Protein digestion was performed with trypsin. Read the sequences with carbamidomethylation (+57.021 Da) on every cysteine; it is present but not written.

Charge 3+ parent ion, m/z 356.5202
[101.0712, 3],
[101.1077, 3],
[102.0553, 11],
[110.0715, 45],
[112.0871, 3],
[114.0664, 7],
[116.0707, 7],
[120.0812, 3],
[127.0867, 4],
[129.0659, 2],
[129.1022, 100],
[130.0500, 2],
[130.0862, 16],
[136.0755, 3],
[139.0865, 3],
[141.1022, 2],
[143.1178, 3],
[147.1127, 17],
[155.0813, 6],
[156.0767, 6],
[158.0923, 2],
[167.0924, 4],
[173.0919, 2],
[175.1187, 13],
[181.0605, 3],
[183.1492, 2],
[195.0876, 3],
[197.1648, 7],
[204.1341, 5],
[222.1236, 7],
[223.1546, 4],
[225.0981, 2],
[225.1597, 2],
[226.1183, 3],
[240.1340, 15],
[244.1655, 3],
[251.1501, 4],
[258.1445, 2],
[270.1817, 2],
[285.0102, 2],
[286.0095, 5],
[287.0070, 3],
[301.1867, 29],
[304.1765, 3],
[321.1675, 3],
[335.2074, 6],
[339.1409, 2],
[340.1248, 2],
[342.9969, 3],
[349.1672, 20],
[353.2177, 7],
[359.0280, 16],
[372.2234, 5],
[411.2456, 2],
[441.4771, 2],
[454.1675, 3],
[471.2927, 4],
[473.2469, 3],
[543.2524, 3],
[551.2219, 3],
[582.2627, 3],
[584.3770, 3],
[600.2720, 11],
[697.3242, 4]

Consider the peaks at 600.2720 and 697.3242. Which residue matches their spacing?
The spacing comes out at 97.0522. That corresponds to proline (P), residue mass 97.0528.

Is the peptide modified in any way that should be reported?
No, nothing to report.

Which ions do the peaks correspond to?
129.1022  y1-H2O
110.0715  imm(H)
349.1672  y3
147.1127  y1
130.0862  y1-NH3
240.1340  b2-H2O
102.0553  a1
600.2720  y6
353.2177  b3-H2O
697.3242  y7
543.2524  y5
582.2627  y6-H2O
101.1077  imm(K)
551.2219  internal-PGGHSD
258.1445  b2
339.1409  internal-GGHS
340.1248  internal-HSD

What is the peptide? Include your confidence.
EKLPGGHSDK (confidence 99%)

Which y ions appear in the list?
y1, y3, y5, y6 and y7.

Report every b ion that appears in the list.
b2.

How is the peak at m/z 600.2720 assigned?
The peak at m/z 600.2720 comes from y6, that is, the last 6 residues (GGHSDK), charge 1+.